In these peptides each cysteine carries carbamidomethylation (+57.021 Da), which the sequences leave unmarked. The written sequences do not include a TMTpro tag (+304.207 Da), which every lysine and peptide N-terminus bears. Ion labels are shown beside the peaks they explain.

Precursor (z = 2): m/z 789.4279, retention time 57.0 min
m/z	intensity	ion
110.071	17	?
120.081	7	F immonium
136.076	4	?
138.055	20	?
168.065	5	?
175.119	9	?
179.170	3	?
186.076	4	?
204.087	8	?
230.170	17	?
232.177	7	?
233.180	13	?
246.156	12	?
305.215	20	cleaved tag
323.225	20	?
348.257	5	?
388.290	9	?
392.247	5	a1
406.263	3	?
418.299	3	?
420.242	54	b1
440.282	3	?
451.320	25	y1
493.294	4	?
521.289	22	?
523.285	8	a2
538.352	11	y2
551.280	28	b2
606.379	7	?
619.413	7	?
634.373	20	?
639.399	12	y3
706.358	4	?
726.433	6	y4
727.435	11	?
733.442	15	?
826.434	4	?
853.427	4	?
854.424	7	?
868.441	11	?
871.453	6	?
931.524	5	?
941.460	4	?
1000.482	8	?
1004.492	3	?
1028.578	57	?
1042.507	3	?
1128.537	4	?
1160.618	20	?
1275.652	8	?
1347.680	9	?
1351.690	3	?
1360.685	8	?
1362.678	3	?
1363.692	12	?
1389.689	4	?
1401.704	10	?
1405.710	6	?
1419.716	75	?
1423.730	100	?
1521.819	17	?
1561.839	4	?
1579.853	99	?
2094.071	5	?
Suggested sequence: DMPGFSTSK (99%)
Theoretical neutral mass: 1576.8416 Da
Mass error: -0.2 ppm
Share of listed intensity explained: 19%
Backbone bonds with an ion: 6 of 8
Precursor neutral mass: 1576.841 Da

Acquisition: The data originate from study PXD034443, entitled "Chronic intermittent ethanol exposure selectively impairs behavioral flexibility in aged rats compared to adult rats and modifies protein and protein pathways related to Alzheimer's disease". Organism(s): Rattus norvegicus. The sample was digested using trypsin. The mass spectrometer was Q Exactive HF.